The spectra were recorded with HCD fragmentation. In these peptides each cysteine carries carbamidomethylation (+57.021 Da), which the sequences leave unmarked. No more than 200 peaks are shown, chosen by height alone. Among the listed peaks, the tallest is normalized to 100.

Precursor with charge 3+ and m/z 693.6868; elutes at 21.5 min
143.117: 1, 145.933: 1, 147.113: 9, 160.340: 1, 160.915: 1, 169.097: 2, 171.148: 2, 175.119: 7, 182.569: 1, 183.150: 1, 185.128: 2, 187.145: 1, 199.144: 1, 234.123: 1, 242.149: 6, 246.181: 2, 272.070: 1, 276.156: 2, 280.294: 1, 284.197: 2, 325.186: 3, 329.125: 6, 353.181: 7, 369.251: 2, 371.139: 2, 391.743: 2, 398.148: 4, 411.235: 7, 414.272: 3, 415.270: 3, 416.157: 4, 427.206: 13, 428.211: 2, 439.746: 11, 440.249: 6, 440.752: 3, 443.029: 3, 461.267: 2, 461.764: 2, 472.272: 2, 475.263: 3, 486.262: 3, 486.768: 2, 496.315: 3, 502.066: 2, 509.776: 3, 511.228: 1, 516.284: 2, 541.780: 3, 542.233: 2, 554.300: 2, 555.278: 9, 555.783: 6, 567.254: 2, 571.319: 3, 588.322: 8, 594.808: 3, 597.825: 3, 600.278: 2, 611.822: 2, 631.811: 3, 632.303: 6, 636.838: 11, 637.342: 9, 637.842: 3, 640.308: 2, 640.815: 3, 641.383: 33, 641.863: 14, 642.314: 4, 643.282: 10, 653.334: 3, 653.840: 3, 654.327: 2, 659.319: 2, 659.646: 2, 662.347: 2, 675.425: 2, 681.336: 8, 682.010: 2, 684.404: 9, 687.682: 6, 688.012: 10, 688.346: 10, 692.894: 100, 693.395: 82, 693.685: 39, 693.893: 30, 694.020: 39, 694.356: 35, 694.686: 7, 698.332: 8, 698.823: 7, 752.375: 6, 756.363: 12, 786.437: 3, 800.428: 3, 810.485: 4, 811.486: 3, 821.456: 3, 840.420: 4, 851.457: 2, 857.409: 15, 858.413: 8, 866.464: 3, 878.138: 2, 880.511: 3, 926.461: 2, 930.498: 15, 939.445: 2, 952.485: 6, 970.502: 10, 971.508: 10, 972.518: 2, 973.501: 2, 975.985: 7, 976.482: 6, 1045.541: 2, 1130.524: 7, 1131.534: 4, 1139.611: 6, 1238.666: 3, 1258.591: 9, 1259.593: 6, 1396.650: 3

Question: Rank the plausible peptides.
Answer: KGNTGIIHGACLTLTDHDR (confidence 99%)

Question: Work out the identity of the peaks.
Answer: y1 = 175.12 | y3 = 427.21 | y4 = 542.23 | y5 = 643.28 | y6 = 756.36 | y7 = 857.41 | y8 = 970.50 | y9 = 1130.52 | y11 = 1258.59 | y12²⁺ = 698.33 | y18²⁺ = 975.99 | b6 = 571.32 | b7 = 684.40 | b8 = 821.46 | b8²⁺ = 411.24 | b9²⁺ = 439.75 | b10²⁺ = 475.26 | b11²⁺ = 555.28 | b12²⁺ = 611.82 | b13²⁺ = 662.35 | y8-H2O = 952.49 | b2-NH3 = 169.10 | b6-NH3 = 554.30 | b13-H2O²⁺ = 653.33 | b13-NH3²⁺ = 653.84 | precursor-H2O³⁺ = 687.68 | precursor-NH3³⁺ = 688.01 | precursor³⁺ = 693.69 | internal-GII = 284.20 | y3 M+1 = 428.21 | b9²⁺ M+1 = 440.25 | b9²⁺ M+2 = 440.75 | b11²⁺ M+1 = 555.78 | precursor-NH3³⁺ M+1 = 688.35 | precursor³⁺ M+1 = 694.02 | precursor³⁺ M+2 = 694.36 | precursor³⁺ M+3 = 694.69 | y7 M+1 = 858.41 | y8 M+1 = 971.51 | y8 M+2 = 972.52 | y18²⁺ M+1 = 976.48 | y9 M+1 = 1131.53 | y11 M+1 = 1259.59

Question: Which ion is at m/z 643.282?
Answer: Peak at m/z 643.282, assigned y5: the last 5 residues (TDHDR), charge 1+.

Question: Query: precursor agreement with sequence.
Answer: The expected m/z is 693.6849, making the error +2.8 ppm.